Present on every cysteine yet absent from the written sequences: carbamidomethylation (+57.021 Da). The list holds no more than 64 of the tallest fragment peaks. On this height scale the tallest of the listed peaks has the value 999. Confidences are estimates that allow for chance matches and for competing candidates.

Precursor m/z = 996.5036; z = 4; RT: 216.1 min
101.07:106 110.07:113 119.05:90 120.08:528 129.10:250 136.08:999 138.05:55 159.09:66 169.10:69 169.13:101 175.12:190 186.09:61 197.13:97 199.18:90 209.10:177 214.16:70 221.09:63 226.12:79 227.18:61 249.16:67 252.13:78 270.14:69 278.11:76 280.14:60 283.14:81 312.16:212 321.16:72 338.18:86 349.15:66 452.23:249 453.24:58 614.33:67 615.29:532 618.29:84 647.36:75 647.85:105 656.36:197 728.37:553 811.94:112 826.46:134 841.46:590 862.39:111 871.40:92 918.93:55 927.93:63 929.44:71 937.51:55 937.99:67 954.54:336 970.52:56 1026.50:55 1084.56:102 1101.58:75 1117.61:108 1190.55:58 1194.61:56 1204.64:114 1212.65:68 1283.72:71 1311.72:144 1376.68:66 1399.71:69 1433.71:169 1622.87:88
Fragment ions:
175.12 → y1
338.18 → y2
452.23 → y3
615.29 → y4
728.37 → y5
841.46 → y6
954.54 → y7
1117.61 → y8
1204.64 → y9
1376.68 → y11
1433.71 → y12
826.46 → b6
970.52 → b8
1084.56 → b9
1212.65 → b10
1311.72 → b11
656.36 → b11^2+
1622.87 → b14
811.94 → b14^2+
321.16 → y2-NH3
937.51 → y7-NH3
927.93 → y15-NH3^2+
647.36 → b11-H2O^2+
647.85 → b11-NH3^2+
937.99 → b17-NH3^2+
101.07 → a1
214.16 → a2
1283.72 → a11
169.10 → internal PA
169.13 → internal VP-CO
186.09 → internal GQ
197.13 → internal VP
199.18 → internal II-CO
221.09 → internal YG
227.18 → internal II
252.13 → internal PAT-H2O
270.14 → internal PAT
278.11 → internal YN
312.16 → internal PVD
349.15 → internal YGQ
618.29 → internal PATYGQ
120.08 → F immonium
136.08 → Y immonium
159.09 → W immonium
Potential peptides:
  QIWRIEGSNKVPVDPATYGQFYGGDSYIILYNYR (confidence 99%)
Calculated monoisotopic mass: 3981.9690 Da
Intensity explained: 81%
Backbone bonds with an ion: 17 of 33
Order not fixed by the main ion series: Q1-E6, G7-S8, P12-D14, P15-Y22, G24-D25

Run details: Species sampled: Homo sapiens. Sample details: material: peripheral blood mononuclear cells; treatment: inflammatory stimulation; extract: cytoplasmic protein fraction; method: Q Exactive, shotgun LC-MS/MS. Proteolysis was carried out with trypsin. Fragmentation used: HCD.